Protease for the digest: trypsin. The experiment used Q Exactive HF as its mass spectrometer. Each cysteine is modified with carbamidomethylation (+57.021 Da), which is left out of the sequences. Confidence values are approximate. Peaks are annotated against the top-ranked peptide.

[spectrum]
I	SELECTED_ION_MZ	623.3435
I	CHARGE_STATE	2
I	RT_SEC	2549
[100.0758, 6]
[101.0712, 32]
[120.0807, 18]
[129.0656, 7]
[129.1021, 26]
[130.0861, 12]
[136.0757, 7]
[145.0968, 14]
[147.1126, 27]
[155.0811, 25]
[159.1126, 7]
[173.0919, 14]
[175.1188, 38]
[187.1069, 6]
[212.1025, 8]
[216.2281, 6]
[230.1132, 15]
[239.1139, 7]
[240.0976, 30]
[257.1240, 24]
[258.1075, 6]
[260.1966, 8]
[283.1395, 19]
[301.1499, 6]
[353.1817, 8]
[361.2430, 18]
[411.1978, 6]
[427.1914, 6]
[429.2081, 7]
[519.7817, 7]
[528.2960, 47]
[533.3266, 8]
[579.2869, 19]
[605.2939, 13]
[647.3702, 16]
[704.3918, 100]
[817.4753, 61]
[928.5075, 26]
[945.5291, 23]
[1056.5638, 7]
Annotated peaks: 147.1126 [y_1 +K], 260.1966 [y_2 +I], 361.2430 [y_3 +T], 533.3266 [y_5 +TA], 647.3702 [y_6 +N], 704.3918 [y_7 +G], 817.4753 [y_8 +L], 945.5291 [y_9 +Q], 173.0919 [b_2 +AT], 301.1499 [b_3 +Q], 429.2081 [b_4 +Q], 129.1021 [y_1-H2O], 130.0861 [y_1-NH3], 928.5075 [y_9-NH3], 1056.5638 [y_10-NH3], 528.2960 [y_10-H2O++], 155.0811 [b_2-H2O], 283.1395 [b_3-H2O], 411.1978 [b_4-H2O], 145.0968 [a_2], 212.1025 [int TQ-H2O], 230.1132 [int TQ], 257.1240 [int QQ], 101.0712 [immonium Q]
Best candidate: ATQQLGNTATIK, very high
Modifications: none
Matched intensity: 74%
Cleavages seen: 9 of 11
Precursor neutral mass: 1244.672 Da
Order taken from the database: A1-T2, T8-A9